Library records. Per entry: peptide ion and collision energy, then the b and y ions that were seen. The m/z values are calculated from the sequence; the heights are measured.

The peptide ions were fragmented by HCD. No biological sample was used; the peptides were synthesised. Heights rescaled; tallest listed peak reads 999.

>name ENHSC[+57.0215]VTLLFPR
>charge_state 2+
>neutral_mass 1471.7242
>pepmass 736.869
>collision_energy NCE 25
(175.12, 40) y1
(272.17, 290) y2
(381.15, 330) b3
(419.24, 370) y3
(468.18, 150) b4
(532.32, 100) y4
(615.33, 999) y10 2+
(628.21, 40) b5
(645.41, 90) y5
(672.35, 280) y11 2+
(727.28, 90) b6
(746.46, 280) y6
(845.52, 120) y7
(941.41, 20) b8
(1005.55, 290) y8
(1054.50, 220) b9
(1092.59, 450) y9
(1201.57, 100) b10
(1229.65, 40) y10

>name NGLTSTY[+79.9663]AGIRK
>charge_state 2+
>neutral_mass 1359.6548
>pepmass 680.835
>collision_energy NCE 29
(147.11, 130) y1
(172.07, 350) b2
(285.16, 559) b3
(303.21, 300) y2
(386.20, 190) b4
(473.32, 40) y4
(488.24, 130) y8 2+
(538.76, 320) y9 2+
(544.36, 140) y5
(595.30, 120) y10 2+
(623.81, 160) y11 2+
(787.39, 190) y6
(888.43, 260) y7
(975.47, 729) y8
(1076.51, 999) y9

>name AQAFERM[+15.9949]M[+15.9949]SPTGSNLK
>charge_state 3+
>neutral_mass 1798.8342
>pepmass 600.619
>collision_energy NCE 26
(200.10, 370) b2
(271.14, 110) b3
(358.70, 50) y7 2+
(518.29, 30) y5
(542.73, 30) b9 2+
(619.34, 30) y6
(627.30, 50) y11 2+
(691.82, 90) y12 2+
(716.39, 160) y7
(765.36, 310) y13 2+
(800.88, 999) y14 2+
(803.43, 30) y8
(864.91, 20) y15 2+

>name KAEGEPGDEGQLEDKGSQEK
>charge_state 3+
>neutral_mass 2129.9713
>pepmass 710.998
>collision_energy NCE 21
(147.11, 30) y1
(200.14, 140) b2
(329.18, 120) b3
(338.68, 390) y6 2+
(386.20, 70) b4
(396.20, 70) y7 2+
(515.25, 380) b5
(517.26, 110) y9 2+
(548.27, 100) y5
(581.29, 70) y10 2+
(606.28, 90) b12 2+
(609.80, 170) y11 2+
(674.32, 460) y12 2+
(784.35, 260) b8
(791.39, 70) y7
(808.87, 779) y15 2+
(901.91, 220) y17 2+
(913.39, 100) b9
(920.43, 100) y8
(966.43, 300) y18 2+
(992.94, 160) b19 2+
(1001.95, 999) y19 2+
(1098.47, 90) b11
(1455.62, 160) b14

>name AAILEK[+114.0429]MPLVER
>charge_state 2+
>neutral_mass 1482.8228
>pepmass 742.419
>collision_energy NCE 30
(143.08, 50) b2
(175.12, 120) y1
(256.17, 609) b3
(304.16, 160) y2
(369.25, 130) b4
(403.23, 90) y3
(493.78, 90) y7 2+
(498.29, 90) b5
(516.31, 50) y4
(558.30, 70) y8 2+
(613.37, 999) y5
(614.84, 290) y9 2+
(671.38, 90) y10 2+
(706.90, 20) y11 2+
(740.43, 110) b6
(744.41, 699) y6
(871.47, 80) b7
(986.55, 609) y7
(1081.61, 20) b9
(1115.59, 699) y8
(1180.68, 30) b10
(1228.67, 350) y9
(1341.76, 30) y10

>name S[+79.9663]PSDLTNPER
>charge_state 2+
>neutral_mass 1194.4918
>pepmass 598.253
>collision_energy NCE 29
(175.12, 180) y1
(265.06, 150) b2
(304.16, 30) y2
(352.09, 20) b3
(401.21, 599) y3
(467.12, 70) b4
(514.75, 280) y9 2+
(515.26, 529) y4
(616.30, 999) y5
(729.39, 529) y6
(844.42, 719) y7
(931.45, 270) y8

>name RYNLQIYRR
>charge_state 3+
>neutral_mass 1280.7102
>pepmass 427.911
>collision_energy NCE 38
(166.11, 20) y2 2+
(175.12, 779) y1
(217.61, 20) b3 2+
(247.65, 30) y3 2+
(274.15, 20) b4 2+
(304.19, 40) y4 2+
(320.17, 230) b2
(331.22, 10) y2
(338.18, 80) b5 2+
(368.22, 30) y5 2+
(424.76, 70) y6 2+
(434.21, 999) b3
(481.78, 130) y7 2+
(494.28, 70) y3
(547.30, 380) b4
(554.31, 30) b8 2+
(563.31, 470) y8 2+
(607.37, 50) y4
(675.36, 190) b5
(735.43, 20) y5
(788.44, 50) b6
(951.50, 30) b7

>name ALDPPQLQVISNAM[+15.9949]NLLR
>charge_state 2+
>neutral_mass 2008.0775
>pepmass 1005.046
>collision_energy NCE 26
(175.12, 20) y1
(288.20, 10) y2
(300.16, 20) b3
(397.21, 10) b4
(622.32, 30) b6
(733.40, 20) y6
(735.40, 50) b7
(806.95, 40) y14 2+
(847.45, 50) y7
(855.47, 999) y15 2+
(863.46, 40) b8
(912.99, 80) y16 2+
(934.48, 90) y8
(962.53, 40) b9
(1047.56, 90) y9
(1075.61, 30) b10
(1146.63, 60) y10
(1274.69, 80) y11
(1276.69, 10) b12
(1387.77, 50) y12
(1612.88, 40) y14

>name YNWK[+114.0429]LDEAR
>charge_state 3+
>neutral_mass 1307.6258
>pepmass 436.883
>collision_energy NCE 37
(175.12, 549) y1
(246.16, 689) y2
(278.11, 320) b2
(375.20, 689) y3
(423.23, 30) y6 2+
(464.19, 80) b3
(490.23, 909) y4
(516.27, 20) y7 2+
(603.31, 999) y5
(845.45, 150) y6

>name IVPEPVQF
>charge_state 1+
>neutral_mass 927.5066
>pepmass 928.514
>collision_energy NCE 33
(213.16, 50) b2
(294.14, 440) y2
(310.21, 20) b3
(393.21, 40) y3
(439.26, 10) b4
(490.27, 999) y4
(619.31, 50) y5
(716.36, 509) y6
(763.43, 20) b7
(815.43, 30) y7

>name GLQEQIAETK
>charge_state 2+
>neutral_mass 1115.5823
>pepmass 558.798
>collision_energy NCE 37
(147.11, 260) y1
(171.11, 460) b2
(248.16, 999) y2
(281.17, 20) y5 2+
(299.17, 190) b3
(377.20, 260) y3
(428.21, 60) b4
(448.24, 889) y4
(556.27, 20) b5
(561.32, 360) y5
(689.38, 160) y6
(818.43, 290) y7
(946.48, 110) y8

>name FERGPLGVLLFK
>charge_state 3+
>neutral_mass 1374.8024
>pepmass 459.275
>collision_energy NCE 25
(147.11, 140) y1
(245.62, 40) b4 2+
(260.68, 140) y4 2+
(277.12, 40) b2
(294.15, 240) b5 2+
(294.18, 370) y2
(310.21, 60) y5 2+
(338.72, 20) y6 2+
(350.69, 180) b6 2+
(379.20, 90) b7 2+
(407.27, 400) y3
(428.74, 110) b8 2+
(433.22, 30) b3
(443.79, 10) y8 2+
(485.28, 50) b9 2+
(490.24, 190) b4
(520.35, 859) y4
(550.35, 230) y10 2+
(587.29, 10) b5
(614.87, 450) y11 2+
(619.42, 140) y5
(676.44, 999) y6
(700.38, 170) b6
(757.40, 490) b7
(789.52, 120) y7
(856.47, 190) b8
(969.55, 40) b9
(1082.64, 20) b10

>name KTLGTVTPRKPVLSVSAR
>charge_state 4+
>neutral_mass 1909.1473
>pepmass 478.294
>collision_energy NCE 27
(175.12, 30) y1
(216.63, 20) y4 2+
(230.15, 20) b2
(246.16, 20) y2
(316.69, 30) y6 2+
(333.19, 190) y3
(351.21, 30) b7 2+
(414.75, 10) y8 2+
(432.26, 130) y4
(437.60, 10) y12 3+
(464.63, 30) b13 3+
(478.80, 999) y9 2+
(493.64, 10) b14 3+
(501.30, 50) b5
(504.31, 20) y14 3+
(519.29, 430) y5
(523.31, 110) y15 3+
(526.66, 20) b15 3+
(541.84, 10) b10 2+
(555.67, 20) b16 3+
(561.01, 250) y16 3+
(594.69, 290) y17 3+
(600.37, 80) b6
(605.37, 130) y11 2+
(632.37, 110) y6
(639.90, 90) b12 2+
(655.90, 100) y12 2+
(696.44, 30) b13 2+
(701.42, 20) b7
(705.43, 50) y13 2+
(731.44, 10) y7
(739.96, 10) b14 2+
(755.96, 20) y14 2+
(784.47, 220) y15 2+